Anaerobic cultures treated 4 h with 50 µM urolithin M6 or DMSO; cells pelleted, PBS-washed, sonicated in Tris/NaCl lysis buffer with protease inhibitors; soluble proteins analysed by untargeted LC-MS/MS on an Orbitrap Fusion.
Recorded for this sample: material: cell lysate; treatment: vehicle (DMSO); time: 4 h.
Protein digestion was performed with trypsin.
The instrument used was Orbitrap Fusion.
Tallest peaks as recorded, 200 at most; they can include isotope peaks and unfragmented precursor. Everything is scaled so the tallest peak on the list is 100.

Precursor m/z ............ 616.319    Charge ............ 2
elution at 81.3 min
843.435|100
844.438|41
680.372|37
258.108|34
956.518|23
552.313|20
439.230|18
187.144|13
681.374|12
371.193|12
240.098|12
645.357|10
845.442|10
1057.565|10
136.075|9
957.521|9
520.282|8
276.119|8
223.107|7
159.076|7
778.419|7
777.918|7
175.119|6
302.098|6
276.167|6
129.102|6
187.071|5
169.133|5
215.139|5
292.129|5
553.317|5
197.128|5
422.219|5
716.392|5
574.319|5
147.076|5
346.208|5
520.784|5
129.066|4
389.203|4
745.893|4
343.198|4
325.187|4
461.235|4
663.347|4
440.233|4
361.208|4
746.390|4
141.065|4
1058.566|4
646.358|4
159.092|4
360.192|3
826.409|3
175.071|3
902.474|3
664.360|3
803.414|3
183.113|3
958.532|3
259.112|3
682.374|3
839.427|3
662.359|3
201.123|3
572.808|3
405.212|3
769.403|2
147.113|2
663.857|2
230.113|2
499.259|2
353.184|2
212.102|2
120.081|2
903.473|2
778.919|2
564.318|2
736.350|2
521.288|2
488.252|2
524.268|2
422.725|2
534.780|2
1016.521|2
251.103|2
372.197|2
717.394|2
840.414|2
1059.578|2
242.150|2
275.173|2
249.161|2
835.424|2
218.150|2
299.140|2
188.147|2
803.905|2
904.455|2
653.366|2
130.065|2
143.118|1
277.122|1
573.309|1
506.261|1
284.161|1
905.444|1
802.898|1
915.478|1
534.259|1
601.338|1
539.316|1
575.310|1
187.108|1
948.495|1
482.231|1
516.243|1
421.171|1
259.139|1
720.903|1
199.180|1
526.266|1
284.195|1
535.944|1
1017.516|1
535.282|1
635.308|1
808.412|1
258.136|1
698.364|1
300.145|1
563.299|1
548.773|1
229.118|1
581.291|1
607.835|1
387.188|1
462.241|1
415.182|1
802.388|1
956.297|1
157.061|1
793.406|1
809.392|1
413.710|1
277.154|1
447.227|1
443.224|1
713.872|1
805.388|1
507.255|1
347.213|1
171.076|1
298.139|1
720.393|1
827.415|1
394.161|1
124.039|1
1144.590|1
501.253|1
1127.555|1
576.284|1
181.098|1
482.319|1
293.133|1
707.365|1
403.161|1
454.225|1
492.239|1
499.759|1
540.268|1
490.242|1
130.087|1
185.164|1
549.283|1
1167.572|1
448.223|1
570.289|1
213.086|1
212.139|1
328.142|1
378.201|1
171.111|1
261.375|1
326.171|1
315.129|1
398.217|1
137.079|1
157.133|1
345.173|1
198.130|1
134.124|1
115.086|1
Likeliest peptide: SSTIYQIYTR
Confidence: 99%
PTMs: none
Molecular formula: C55H86N14O18
Matched intensity: 64%
Bonds covered: 9 of 9
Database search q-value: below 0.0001
Precursor neutral mass: 1230.623 Da
Order not fixed by the main ion series: none
What each peak is: 136.075: Imm-Y | 137.079: Imm-Y M+1 | 147.076: a2 | 157.061: b2-H2O | 175.071: b2 | 175.119: y1 | 187.144: int(TI-CO) | 188.147: int(TI-CO) M+1 | 197.128: int(TI-H2O) | 198.130: int(TI-H2O) M+1 | 215.139: int(TI) | 242.150: int(QI) | 249.161: int(IY-CO) | 258.108: b3-H2O | 259.112: b3-H2O M+1 | 259.139: y2-NH3 | 276.119: b3 | 276.167: y2 | 277.122: b3 M+1 | 277.154: int(IY) | 292.129: int(YQ) | 293.133: int(YQ) M+1 | 360.192: int(TIY-H2O) | 361.208: a4 | 371.193: b4-H2O | 372.197: b4-H2O M+1 | 378.201: int(TIY) | 389.203: b4 | 405.212: int(IYQ) | 413.710: y6-NH3++ | 422.219: y6++ | 422.725: y6++ M+1 | 439.230: y3 | 440.233: y3 M+1 | 506.261: int(TIYQ) | 520.282: y8-H2O++ | 520.784: y8-H2O++ M+1 | 521.288: y8-H2O++ M+2 | 534.259: b5-H2O | 552.313: y4 | 553.317: y4 M+1 | 572.808: y9++ | 573.309: y9++ M+1 | 662.359: y5-H2O | 663.347: y5-NH3 | 680.372: y5 | 681.374: y5 M+1 | 682.374: y5 M+2 | 793.406: b7 | 826.409: y6-NH3 | 827.415: y6-NH3 M+1 | 843.435: y6 | 844.438: y6 M+1 | 845.442: y6 M+2 | 956.518: y7 | 957.521: y7 M+1 | 958.532: y7 M+2 | 1057.565: y8 | 1058.566: y8 M+1 | 1059.578: y8 M+2 | 1144.590: y9